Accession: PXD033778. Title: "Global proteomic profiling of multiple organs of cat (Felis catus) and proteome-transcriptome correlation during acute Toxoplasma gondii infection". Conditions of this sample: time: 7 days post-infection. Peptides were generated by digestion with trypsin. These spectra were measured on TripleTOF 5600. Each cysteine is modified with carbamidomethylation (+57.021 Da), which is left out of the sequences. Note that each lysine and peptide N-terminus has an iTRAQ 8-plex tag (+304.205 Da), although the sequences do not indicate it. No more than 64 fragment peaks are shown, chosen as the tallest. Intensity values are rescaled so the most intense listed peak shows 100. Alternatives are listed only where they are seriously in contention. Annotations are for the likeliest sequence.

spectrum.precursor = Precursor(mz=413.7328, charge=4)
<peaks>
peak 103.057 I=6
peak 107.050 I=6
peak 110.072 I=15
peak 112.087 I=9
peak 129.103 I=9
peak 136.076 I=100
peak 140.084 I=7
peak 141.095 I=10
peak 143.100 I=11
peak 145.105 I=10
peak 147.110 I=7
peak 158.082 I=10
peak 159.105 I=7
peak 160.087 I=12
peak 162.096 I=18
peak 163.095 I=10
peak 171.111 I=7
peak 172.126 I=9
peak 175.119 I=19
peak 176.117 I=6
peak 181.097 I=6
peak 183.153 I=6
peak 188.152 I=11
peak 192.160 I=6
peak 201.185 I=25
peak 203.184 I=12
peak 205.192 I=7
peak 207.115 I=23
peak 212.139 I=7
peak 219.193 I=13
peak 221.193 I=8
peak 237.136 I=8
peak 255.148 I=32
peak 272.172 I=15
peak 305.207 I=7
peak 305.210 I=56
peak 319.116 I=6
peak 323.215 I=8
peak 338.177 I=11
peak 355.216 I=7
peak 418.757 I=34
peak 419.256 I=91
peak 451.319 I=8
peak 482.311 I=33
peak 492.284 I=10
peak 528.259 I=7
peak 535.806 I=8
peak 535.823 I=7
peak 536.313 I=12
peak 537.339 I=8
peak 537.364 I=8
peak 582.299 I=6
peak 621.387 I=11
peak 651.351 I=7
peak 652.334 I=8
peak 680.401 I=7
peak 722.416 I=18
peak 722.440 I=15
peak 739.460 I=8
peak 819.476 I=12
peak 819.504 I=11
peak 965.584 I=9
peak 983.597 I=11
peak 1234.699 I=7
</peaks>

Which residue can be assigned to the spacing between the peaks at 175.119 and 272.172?
The interval measures 97.053 and matches proline (P), residue mass 97.053.

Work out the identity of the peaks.
y1 +R (175.119); y2 +P (272.172); y4 +PI (482.311); y6 +TR (739.460); y7^2 +P (418.757); y8 +F (983.597); y8^2 (492.284); y9^2 +S (535.806); b1 +N (419.256); y2-NH3 (255.148); y5-NH3 (621.387); y6-NH3 (722.440); y7-NH3 (819.476); y8-H2O (965.584); b3-H2O (651.351); b3-NH3 (652.334); immonium R-NH3 (112.087); immonium Y (136.076)

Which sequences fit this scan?
NYSFPTRPIPR [99%]